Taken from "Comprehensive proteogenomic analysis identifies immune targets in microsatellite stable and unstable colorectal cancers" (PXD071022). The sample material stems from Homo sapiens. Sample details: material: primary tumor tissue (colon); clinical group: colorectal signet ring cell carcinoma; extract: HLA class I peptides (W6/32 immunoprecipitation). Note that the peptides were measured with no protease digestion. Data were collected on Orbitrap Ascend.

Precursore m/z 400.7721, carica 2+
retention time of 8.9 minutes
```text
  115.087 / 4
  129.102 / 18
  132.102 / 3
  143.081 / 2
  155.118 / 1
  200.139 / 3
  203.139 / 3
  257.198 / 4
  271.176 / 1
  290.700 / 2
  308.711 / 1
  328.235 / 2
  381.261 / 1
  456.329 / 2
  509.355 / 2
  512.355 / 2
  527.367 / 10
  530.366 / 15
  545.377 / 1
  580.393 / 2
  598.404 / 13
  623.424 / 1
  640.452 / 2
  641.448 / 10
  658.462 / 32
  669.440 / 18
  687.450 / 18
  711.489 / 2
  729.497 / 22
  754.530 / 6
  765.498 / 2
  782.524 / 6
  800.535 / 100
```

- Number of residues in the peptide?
  The peptide has 8 residues.

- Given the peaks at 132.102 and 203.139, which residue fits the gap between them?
  Difference 71.037, in line with alanine (A) (residue mass 71.037).

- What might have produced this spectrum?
  AAKKKAAL
Confidence: high, 99%

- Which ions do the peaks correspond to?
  {"y1+": 132.102, "y2+": 203.139, "y5+": 530.366, "y6+": 658.462, "y7+": 729.497, "b2+": 143.081, "b3+": 271.176, "b4++": 200.139, "b5+": 527.367, "b6+": 598.404, "b7+": 669.440, "b4-H2O+": 381.261, "b5-H2O+": 509.355, "b6-H2O+": 580.393, "b6-H2O++": 290.700, "a2+": 115.087, "a7+": 641.448, "precursor+": 800.535, "int KK": 257.198, "int AKK": 328.235, "int AKKK": 456.329}

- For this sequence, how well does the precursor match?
  Referenced to the computed m/z of 400.7713, the error is +2.1 ppm.